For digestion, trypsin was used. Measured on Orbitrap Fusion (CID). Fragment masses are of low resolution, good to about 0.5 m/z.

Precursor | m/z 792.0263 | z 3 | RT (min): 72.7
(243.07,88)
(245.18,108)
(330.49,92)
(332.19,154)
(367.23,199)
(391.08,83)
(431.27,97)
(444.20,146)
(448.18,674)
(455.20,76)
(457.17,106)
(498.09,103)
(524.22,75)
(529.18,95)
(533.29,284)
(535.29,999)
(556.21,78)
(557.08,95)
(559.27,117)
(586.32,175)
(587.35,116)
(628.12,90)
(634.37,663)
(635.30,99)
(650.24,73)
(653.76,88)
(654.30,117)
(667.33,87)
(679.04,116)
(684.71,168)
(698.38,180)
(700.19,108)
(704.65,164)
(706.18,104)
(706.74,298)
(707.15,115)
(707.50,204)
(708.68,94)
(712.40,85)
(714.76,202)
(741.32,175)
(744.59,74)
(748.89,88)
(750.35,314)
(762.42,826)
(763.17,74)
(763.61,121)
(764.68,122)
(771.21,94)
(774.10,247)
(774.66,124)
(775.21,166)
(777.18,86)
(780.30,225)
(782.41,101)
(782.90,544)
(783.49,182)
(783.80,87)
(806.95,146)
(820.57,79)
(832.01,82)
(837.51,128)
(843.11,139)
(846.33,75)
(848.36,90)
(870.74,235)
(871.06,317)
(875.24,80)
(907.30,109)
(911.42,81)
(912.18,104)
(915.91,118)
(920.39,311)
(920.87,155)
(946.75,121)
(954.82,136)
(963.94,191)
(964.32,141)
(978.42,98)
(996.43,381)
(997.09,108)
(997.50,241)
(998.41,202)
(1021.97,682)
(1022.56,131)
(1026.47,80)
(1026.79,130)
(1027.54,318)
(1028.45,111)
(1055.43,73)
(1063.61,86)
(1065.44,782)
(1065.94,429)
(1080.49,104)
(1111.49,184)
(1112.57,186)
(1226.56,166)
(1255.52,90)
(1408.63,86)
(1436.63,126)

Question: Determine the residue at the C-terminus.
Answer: Arginine, written R.

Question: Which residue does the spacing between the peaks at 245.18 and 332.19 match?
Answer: The interval measures 87.01 and matches serine (S), residue mass 87.03.

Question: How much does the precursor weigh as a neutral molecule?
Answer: Result 2373.057 Da; calc: (m/z − 1.00728) × 3.

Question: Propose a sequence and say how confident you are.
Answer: MLSPDNMSHGATGEALQVSGTDR (99%)

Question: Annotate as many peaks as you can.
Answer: y3 at 391.08; y4 at 448.18; y5 at 535.29; y6 at 634.37; y7 at 762.42; y8 at 875.24; y18++ at 915.91; y20++ at 1021.97; y21++ at 1065.44; b2 at 245.18; b3 at 332.19; b13++ at 650.24; b14++ at 714.76; b16++ at 806.95; b17++ at 871.06; b18++ at 920.39; b19++ at 963.94; y4-NH3 at 431.27; y7-H2O at 744.59; b9-NH3 at 996.43; b15++ or y15++ at 750.35; y6 isotope at 635.30

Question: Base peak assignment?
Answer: m/z 535.29 is y5: the last 5 residues (SGTDR), charge 1+.

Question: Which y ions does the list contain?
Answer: y3, y4, y5, y6, y7, y8, y18, y20 and y21.

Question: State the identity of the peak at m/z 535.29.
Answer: m/z: 535.29 | Ion: y5 | Description: the last 5 residues (SGTDR), charge 1+

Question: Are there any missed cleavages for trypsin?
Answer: None were missed.